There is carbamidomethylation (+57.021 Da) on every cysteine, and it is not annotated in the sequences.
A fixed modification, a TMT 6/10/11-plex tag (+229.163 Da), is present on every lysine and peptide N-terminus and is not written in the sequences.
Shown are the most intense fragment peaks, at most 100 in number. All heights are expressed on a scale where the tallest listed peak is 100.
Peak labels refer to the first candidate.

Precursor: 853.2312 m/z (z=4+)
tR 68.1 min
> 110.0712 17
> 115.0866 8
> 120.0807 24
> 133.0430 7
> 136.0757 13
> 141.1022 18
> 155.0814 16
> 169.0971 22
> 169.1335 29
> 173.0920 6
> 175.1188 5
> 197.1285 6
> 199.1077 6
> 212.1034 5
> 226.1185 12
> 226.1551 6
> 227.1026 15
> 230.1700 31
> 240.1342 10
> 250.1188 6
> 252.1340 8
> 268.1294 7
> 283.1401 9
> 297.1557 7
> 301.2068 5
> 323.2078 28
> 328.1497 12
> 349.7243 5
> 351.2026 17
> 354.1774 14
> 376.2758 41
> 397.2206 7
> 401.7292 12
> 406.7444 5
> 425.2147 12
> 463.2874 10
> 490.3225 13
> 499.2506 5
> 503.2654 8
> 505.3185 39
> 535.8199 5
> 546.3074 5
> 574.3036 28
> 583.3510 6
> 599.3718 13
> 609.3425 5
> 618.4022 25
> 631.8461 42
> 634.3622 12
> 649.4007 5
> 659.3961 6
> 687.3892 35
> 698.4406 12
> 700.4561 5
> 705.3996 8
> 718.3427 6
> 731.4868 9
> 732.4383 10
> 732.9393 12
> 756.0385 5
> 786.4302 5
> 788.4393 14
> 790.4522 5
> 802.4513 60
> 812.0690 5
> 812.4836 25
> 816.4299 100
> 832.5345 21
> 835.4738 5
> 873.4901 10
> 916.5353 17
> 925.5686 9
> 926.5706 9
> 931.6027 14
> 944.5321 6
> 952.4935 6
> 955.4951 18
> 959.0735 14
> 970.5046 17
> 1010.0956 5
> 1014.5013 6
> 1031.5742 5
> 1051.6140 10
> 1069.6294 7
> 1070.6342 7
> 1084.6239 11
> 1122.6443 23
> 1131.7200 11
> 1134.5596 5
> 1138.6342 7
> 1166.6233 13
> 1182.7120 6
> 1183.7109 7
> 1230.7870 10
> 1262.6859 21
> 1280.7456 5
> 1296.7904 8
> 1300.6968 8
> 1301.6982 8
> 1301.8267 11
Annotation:
y1: 376.2758
y2: 505.3185
y3: 618.4022
y4: 731.4868
y5: 832.5345
y6: 931.6027
y8: 1131.7200
y9: 1230.7870
y10: 1301.8267
y17++: 959.0735
y20++: 1122.6443
b3: 503.2654
b4: 574.3036
b5: 687.3892
b6: 816.4299
b8: 970.5046
b10: 1166.6233
b8-H2O: 952.4935
a4: 546.3074
a5: 659.3961
a6: 788.4393
a10: 1138.6342
int(GGP): 212.1034
int(PAG): 226.1185
int(PGP): 252.1340
int(PAGG): 283.1401
int(PET): 328.1497
int(PGPV): 351.2026
imm. H: 110.0712
tag ion: 230.1700
Putative peptide: GESALEPGPVPETPAGGPVHAVTVVTLLEK (secure)
Modified residues: only the fixed ones
Chemical formula: C148[13C]8H255N35[15N]2O47
Monoisotopic mass: 3408.8910 Da
Intensity explained: 43%
Bonds covered: 16 of 29
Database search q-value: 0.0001
Protein match: Caveolae-associated protein 3 (Cavin3, Q91VJ2)
Species: Mus musculus
Order not shown by the fragments: G1-S3, P7-G8, P9-V10, P11-T13, P14-H20, T23-V24

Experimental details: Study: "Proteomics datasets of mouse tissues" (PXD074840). Species of origin: Mus musculus. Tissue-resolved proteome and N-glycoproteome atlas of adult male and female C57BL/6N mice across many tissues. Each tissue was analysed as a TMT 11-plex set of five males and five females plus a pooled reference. The sample: strain: C57BL/6N; sex: male and female mixed in TMT set. Digestion protease: trypsin. Fragmentation by HCD; spectra measured on Orbitrap Exploris 240.